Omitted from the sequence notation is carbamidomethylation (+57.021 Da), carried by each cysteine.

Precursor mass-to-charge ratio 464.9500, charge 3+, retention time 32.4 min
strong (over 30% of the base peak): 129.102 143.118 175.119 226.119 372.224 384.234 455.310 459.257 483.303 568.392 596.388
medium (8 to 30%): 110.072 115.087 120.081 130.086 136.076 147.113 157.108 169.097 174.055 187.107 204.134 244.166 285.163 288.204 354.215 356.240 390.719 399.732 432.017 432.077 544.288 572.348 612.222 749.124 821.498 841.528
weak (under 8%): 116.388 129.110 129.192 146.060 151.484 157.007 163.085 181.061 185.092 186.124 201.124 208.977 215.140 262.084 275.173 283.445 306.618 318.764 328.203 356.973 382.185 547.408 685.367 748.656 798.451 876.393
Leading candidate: RQVVLPQLSPAGK, probability 99%
Modified residues: none
Formula: C62H109N19O17
Theoretical neutral mass: 1391.8249 Da
Error: +2.4 ppm
Matched intensity: 62%
Cleavages seen: 10 of 12
Precursor neutral mass: 1391.828 Da
Stretches of unproven order: R1-Q2, P6-Q7
Peaks accounted for: 129.102 y1-H2O | 130.086 y1-NH3 | 147.113 y1 | 169.097 internal PA | 185.092 internal SP | 186.124 y2-H2O | 187.107 y2-NH3 | 201.124 internal LS | 204.134 y2 | 226.119 internal PQ | 275.173 y3 | 285.163 b2 | 354.215 y4-H2O | 356.240 a3 | 372.224 y4 | 384.234 b3 | 390.719 y8-NH3++ | 455.310 a4 | 459.257 y5 | 483.303 b4 | 568.392 a5 | 572.348 y6 | 596.388 b5 | 821.498 b7

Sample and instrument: Sample: Homo sapiens. Which fragmentation method? HCD.